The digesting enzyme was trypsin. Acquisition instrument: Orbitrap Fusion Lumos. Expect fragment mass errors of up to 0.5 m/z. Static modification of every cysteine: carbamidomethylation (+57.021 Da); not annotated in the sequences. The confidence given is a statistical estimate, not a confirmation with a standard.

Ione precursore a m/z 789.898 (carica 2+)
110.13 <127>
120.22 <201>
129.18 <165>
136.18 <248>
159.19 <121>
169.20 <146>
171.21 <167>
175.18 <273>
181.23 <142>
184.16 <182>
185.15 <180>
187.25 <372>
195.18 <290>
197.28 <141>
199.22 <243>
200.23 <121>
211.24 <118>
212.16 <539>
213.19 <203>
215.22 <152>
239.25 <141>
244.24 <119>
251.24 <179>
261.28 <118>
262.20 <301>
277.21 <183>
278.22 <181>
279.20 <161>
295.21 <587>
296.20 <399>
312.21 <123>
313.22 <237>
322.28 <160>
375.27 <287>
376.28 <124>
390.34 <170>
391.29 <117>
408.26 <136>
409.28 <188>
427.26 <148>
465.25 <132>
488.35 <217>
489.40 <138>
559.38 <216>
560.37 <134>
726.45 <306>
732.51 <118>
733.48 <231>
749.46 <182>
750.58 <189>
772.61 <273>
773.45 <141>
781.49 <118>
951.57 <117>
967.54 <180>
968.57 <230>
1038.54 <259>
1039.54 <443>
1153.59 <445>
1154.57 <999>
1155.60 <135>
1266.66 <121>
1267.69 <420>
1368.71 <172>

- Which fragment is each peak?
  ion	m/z
y1 +R	175.18
y2 +S	262.20
y8	967.54
y9 +A	1038.54
y10 +D	1153.59
y11 +I	1266.66
b3 +QAL	313.22
b11	1154.57
b3-H2O	295.21
b4-NH3	409.28
b10-H2O	1039.54
b4-H2O or y3-NH3	408.26
Imm-Y	136.18
b11 13C	1155.60

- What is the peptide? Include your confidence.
  QALIDACALTPYSR, firm, 99%

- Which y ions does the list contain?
  y1, y2, y8, y9, y10 and y11.

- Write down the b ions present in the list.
  b3 and b11.

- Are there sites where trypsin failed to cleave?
  No, none.